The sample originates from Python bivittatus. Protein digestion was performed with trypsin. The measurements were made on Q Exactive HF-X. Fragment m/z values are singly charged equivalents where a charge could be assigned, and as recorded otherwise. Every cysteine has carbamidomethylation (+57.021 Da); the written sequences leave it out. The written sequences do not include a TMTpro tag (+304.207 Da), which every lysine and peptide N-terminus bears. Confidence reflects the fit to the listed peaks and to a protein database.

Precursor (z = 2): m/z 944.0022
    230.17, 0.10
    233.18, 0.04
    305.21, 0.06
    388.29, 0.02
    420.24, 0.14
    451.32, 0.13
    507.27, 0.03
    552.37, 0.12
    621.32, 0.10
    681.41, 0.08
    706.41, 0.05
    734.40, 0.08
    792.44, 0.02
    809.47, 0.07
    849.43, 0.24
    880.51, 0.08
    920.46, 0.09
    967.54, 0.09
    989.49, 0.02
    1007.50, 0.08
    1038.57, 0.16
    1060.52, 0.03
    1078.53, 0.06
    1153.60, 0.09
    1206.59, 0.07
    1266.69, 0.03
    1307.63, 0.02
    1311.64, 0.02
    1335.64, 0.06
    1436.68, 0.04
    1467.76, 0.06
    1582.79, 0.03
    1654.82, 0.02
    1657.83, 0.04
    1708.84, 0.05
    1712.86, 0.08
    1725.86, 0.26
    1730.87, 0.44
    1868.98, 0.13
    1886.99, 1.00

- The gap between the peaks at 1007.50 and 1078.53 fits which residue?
  They sit 71.03 apart, and that matches alanine (A) (residue mass 71.04).

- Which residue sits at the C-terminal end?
  K (lysine).

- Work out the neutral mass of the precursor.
  1885.990 Da, obtained as 2 × (m/z − 1.00728).

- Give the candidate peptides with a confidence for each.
  1. N[Deamidated]SNIDASAQETK - 99%

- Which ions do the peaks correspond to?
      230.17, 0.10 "none"
    233.18, 0.04 "none"
    305.21, 0.06 "tag ion"
    388.29, 0.02 "none"
    420.24, 0.14 "b1"
    451.32, 0.13 "y1"
    507.27, 0.03 "b2"
    552.37, 0.12 "y2"
    621.32, 0.10 "b3"
    681.41, 0.08 "y3"
    706.41, 0.05 "a4"
    734.40, 0.08 "b4"
    792.44, 0.02 "y4-NH3"
    809.47, 0.07 "y4"
    849.43, 0.24 "b5"
    880.51, 0.08 "y5"
    920.46, 0.09 "b6"
    967.54, 0.09 "y6"
    989.49, 0.02 "b7-H2O"
    1007.50, 0.08 "b7"
    1038.57, 0.16 "y7"
    1060.52, 0.03 "b8-H2O"
    1078.53, 0.06 "b8"
    1153.60, 0.09 "y8"
    1206.59, 0.07 "b9"
    1266.69, 0.03 "y9"
    1307.63, 0.02 "a10"
    1311.64, 0.02 "none"
    1335.64, 0.06 "b10"
    1436.68, 0.04 "b11"
    1467.76, 0.06 "y11"
    1582.79, 0.03 "none"
    1654.82, 0.02 "none"
    1657.83, 0.04 "none"
    1708.84, 0.05 "none"
    1712.86, 0.08 "none"
    1725.86, 0.26 "none"
    1730.87, 0.44 "none"
    1868.98, 0.13 "none"
    1886.99, 1.00 "prec"